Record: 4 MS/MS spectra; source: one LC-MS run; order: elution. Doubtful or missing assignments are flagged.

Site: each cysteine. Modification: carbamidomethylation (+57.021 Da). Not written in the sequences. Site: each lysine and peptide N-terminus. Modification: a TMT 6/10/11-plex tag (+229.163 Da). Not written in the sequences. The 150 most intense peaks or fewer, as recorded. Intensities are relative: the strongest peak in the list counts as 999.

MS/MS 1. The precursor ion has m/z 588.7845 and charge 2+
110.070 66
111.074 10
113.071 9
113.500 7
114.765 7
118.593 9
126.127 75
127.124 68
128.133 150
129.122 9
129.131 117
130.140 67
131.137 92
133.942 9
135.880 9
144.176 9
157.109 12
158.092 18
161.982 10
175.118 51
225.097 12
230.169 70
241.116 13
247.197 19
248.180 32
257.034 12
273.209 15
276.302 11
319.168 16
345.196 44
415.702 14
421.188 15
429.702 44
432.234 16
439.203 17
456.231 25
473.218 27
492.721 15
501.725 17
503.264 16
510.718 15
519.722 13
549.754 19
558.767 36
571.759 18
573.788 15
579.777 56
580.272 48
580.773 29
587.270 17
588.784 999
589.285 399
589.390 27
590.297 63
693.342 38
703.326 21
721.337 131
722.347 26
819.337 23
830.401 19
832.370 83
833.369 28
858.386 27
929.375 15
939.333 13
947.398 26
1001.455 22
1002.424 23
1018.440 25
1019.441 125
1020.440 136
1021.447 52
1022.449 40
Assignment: DSASMHSGR, probability 85%
Modified residues: only the fixed ones
Molecular formula: C43[13C]4H78N15[15N]O17S
Mass error: -1.0 ppm
Intensity explained: 74%
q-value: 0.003
Neutral mass: 1175.554 Da
What each peak is:
precursor++	588.784
precursor++ iso1	589.285
reporter ion	128.133
b5	721.337
reporter ion	129.131
reporter ion	131.137
y8	832.370
reporter ion	126.127
intact tag	230.169
reporter ion	127.124
reporter ion	130.140
Imm-H	110.070
precursor-H2O++	579.777
y1	175.118
b6++	429.702
b1	345.196
a5	693.342
y8 iso1	833.369
b7++	473.218
b6	858.386
b5 iso1	722.347
y4	456.231
b5-H2O	703.326
a6	830.401
y1-NH3	158.092
b8++	501.725
y4-NH3	439.203
y3	319.168
b2	432.234
b3	503.264
b8-H2O++	492.721
y1-H2O	157.109
int. HS	225.097
Imm-H iso1	111.074

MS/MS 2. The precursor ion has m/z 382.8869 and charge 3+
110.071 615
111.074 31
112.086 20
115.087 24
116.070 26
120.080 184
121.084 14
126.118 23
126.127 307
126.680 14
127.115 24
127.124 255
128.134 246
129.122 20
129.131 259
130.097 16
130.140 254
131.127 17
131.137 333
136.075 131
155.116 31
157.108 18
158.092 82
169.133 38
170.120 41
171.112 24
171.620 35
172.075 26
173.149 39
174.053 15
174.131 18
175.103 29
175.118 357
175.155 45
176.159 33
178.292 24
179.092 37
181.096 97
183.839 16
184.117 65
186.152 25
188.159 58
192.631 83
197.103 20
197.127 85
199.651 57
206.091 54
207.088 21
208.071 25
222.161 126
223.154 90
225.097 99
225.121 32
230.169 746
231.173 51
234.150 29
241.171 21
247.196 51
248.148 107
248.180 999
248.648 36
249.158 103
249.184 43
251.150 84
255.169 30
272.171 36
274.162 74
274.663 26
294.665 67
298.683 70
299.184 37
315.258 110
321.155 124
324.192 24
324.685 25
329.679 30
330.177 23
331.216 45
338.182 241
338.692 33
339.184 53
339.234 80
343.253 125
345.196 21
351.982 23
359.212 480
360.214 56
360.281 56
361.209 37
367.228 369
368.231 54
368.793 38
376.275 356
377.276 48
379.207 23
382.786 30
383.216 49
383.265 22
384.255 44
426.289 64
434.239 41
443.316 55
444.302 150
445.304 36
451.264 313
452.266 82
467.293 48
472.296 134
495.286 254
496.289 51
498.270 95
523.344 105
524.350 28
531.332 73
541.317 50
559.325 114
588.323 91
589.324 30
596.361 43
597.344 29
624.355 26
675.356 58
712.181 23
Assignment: LESHLYR, probability 90%
Modified residues: only the fixed ones
Molecular formula: C49[13C]4H84N13[15N]O14
Mass error: -0.6 ppm
Intensity explained: 47%
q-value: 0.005
Protein match: Bromodomain and PHD finger-containing protein 3 (BRPF3, Q9ULD4)
Protein positions: 643-649
Neutral mass: 1145.639 Da
What each peak is:
intact tag	230.169
Imm-H	110.071
y1	175.118
reporter ion	131.137
y3	451.264
reporter ion	126.127
reporter ion	129.131
reporter ion	127.124
reporter ion	130.140
reporter ion	128.134
y2	338.182
a2	444.302
b2	472.296
Imm-Y	136.075
b1	343.253
y2-NH3	321.155
b3	559.325
a1	315.258
y4	588.323
y3 iso1	452.266
y1-NH3	158.092
a3	531.332
y4++	294.665
y5	675.356
y2 iso1	339.184
intact tag iso1	231.173
b3-H2O	541.317
y3-NH3	434.239
a2 iso1	445.304
Imm-H iso1	111.074
y4 iso1	589.324
reporter ion	126.118
Imm-R-NH3	112.086
y1-H2O	157.108

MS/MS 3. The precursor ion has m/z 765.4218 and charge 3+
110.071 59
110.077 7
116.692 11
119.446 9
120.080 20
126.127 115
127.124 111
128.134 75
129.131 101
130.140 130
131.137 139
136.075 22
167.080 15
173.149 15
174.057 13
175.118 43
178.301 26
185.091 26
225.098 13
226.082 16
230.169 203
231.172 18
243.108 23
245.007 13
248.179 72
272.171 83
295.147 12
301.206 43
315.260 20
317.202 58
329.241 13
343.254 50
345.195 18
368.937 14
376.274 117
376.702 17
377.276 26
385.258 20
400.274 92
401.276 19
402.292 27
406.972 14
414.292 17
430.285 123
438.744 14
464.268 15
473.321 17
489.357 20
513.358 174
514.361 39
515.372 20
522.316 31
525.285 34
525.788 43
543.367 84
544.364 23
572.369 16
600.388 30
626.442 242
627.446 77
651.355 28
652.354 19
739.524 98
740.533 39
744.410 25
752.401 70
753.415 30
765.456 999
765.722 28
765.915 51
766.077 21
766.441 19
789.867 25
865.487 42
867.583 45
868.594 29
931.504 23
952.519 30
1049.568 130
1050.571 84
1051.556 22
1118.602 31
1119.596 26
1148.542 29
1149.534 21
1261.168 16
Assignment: unknown
Neutral mass: 2293.244 Da

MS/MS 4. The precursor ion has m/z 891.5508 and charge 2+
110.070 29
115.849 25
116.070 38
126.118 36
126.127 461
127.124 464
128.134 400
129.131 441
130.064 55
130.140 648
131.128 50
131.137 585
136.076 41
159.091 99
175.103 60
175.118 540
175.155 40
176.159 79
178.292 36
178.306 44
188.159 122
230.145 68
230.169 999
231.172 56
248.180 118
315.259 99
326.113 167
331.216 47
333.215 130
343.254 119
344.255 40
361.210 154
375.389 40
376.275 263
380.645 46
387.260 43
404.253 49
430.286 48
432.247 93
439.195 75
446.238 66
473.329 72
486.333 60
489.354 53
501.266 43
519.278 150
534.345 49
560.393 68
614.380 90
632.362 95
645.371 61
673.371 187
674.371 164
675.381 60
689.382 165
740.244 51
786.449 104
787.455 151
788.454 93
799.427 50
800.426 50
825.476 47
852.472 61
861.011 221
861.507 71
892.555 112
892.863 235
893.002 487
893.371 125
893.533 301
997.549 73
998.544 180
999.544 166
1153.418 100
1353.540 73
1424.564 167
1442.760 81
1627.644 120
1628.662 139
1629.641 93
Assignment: unassigned
Neutral mass: 1781.087 Da

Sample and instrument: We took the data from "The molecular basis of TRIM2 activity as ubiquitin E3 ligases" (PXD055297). The study covers Homo sapiens and Mus musculus. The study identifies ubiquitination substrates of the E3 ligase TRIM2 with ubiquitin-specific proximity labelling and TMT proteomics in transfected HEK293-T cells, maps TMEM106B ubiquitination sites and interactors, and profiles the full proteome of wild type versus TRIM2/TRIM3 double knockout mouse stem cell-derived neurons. Experimental condition: method: TMT isobaric labelling, high pH reversed-phase fractionation, nanoLC-MS/MS DDA; fraction: fraction 3. Proteins were subjected to digestion with trypsin. The experiment used HCD for fragmentation.